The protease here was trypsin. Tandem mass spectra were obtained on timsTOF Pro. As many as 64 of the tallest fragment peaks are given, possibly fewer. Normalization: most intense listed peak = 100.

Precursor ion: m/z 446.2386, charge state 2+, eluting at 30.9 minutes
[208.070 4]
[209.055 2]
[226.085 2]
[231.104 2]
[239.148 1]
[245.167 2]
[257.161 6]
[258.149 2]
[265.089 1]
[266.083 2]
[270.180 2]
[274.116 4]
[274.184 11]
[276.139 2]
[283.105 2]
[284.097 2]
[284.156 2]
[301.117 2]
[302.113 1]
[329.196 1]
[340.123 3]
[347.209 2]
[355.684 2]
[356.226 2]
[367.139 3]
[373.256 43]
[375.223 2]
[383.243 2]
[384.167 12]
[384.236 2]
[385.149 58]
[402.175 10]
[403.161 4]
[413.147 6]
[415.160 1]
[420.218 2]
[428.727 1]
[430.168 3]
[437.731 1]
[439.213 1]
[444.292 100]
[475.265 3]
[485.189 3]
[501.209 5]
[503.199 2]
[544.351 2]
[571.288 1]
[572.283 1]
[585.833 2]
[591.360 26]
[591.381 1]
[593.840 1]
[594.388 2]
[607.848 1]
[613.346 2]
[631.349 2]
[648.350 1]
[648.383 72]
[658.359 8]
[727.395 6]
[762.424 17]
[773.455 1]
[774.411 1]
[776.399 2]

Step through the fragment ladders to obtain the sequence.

Precursor: m/z 446.2386; charge: 2+; neutral mass: 890.463 Da.

From the C-terminus, the y series, with water plus one proton (19.018) as its origin:
y2 274.184: +255.166 = a gap that fits R + V (order open)
y3 373.256: +99.072 = V
y4 444.292: +71.036 = A
y5 591.360: +147.068 = F
y6 648.383: +57.023 = G
y7 762.424: +114.041 = N
Taking the last y ion from MH+ leaves 129.05 = E

Partial sequence: ENGFAV<255.166>.

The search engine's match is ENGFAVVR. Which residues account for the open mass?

Gap 255.166 -> VR (255.170)
Whole peptide: calculated 890.461 Da, measured 890.463.

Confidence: high
Fragment annotation: 274.184 = y2, 373.256 = y3, 444.292 = y4, 591.360 = y5, 648.383 = y6, 762.424 = y7, 301.117 = b3, 257.161 = y2-NH3, 356.226 = y3-NH3, 283.105 = b3-H2O, 430.168 = b4-H2O, 501.209 = b5-H2O, 270.180 = AVV internal